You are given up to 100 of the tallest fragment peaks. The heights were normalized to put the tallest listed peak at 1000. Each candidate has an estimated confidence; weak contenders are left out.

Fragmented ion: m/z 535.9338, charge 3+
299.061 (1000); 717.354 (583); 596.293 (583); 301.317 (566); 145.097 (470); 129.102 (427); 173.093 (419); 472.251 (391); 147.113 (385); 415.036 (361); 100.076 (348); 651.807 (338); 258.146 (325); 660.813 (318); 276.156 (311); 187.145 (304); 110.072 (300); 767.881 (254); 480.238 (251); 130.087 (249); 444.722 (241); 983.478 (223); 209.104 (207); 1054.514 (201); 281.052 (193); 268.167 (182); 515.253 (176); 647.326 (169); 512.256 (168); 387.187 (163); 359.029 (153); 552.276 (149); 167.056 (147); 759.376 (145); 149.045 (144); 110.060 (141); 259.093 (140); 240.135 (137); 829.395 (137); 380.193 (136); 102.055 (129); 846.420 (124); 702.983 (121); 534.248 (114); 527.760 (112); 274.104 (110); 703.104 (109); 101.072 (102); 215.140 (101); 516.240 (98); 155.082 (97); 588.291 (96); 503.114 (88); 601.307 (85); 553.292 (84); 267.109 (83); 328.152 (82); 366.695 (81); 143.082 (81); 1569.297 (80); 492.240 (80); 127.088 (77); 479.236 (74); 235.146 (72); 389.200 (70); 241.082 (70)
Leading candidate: ATLEHAHQALEEEK
Probability correct: 99%
Could also be: none
PTMs: none | Calculated monoisotopic mass: 1604.7794 Da | Mass error: +0.1 ppm | Matched intensity: 64% | Bond coverage: 13 of 13 | Protein's organism: Mus musculus | Observed mass: 1604.780 Da | Residues whose order the peaks leave open: none
Identified fragments: {"717.354": "y(12)^2", "596.293": "y(10)^2", "145.097": "a(2)", "129.102": "y(1)-H2O", "173.093": "b(2)", "147.113": "y(1)", "651.807": "y(11)-H2O^2", "258.146": "y(2)-H2O", "660.813": "y(11)^2", "276.156": "y(2)", "187.145": "internal TL-CO", "110.072": "H immonium", "767.881": "y(13)^2", "480.238": "b(9)^2", "130.087": "y(1)-NH3", "444.722": "b(8)^2", "983.478": "y(8)", "209.104": "internal HA", "1054.514": "y(9)", "268.167": "b(3)-H2O", "647.326": "y(5)", "512.256": "y(13)^3", "387.187": "y(3)-H2O", "552.276": "b(5)", "759.376": "y(13)-NH3^2", "259.093": "internal EE", "829.395": "y(7)-NH3", "380.193": "internal LEH", "102.055": "E immonium", "846.420": "y(7)", "534.248": "y(4)", "527.760": "y(9)^2", "101.072": "Q immonium", "215.140": "internal TL", "155.082": "b(2)-H2O", "601.307": "b(11)^2", "267.109": "internal EH", "492.240": "y(8)^2", "241.082": "internal EE-H2O"}

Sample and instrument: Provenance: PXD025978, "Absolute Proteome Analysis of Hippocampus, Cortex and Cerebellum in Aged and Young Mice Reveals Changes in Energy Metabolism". Species: Mus musculus. The sample: strain: C57BL/10J; extract: SDS lysate, MED FASP LysC and trypsin digest. Digestion protease: trypsin. Precursors were fragmented using HCD; instrument: Q Exactive HF.